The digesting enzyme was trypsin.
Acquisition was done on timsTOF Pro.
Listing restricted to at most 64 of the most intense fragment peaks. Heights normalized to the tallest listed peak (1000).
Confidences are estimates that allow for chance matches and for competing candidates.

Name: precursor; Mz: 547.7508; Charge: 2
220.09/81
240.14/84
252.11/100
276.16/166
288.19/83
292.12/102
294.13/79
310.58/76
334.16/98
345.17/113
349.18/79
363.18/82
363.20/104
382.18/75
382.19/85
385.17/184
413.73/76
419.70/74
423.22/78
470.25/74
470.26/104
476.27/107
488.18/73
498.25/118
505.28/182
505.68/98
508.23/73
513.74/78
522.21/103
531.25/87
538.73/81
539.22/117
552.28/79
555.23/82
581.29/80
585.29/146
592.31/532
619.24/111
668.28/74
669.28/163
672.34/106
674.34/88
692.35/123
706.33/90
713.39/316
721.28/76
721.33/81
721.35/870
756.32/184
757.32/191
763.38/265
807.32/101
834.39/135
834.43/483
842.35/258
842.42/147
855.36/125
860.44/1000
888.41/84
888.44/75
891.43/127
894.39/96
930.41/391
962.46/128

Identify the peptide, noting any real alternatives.
M[+15.9949]SPASEISKE (prob. 0.99)

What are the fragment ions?
y2	276.16
y3	363.18
y4	476.27
y6	692.35
y7	763.38
y7++	382.19
y8	860.44
b6	619.24
y3-H2O	345.17
y6-H2O	674.34
y8-H2O	842.42
b9-NH3	930.41
internal PASE	385.17
internal PASEIS	585.29

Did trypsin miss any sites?
1, after K9.

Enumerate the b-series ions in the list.
b6.

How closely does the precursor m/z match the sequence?
Compared with the calculated m/z (547.7553), the error amounts to -8.3 ppm.

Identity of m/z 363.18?
The annotation at m/z 363.18 is y3, which stands for the last 3 residues (SKE), charge 1+.